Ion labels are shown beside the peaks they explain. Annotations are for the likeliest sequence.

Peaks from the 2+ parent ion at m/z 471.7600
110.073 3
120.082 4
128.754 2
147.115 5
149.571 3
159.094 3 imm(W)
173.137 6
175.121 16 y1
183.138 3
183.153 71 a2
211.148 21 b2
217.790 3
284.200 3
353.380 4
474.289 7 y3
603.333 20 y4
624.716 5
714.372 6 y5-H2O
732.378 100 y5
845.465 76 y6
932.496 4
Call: PLEEWLR
Estimated confidence: near certain, 99%
PTMs: none | Chemical formula: C44H67N11O12 | Share of listed intensity explained: 88% | Measured neutral mass: 941.505 Da | Order taken from the database: W5-L6

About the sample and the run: Source species: Homo sapiens. Ions fragmented via HCD.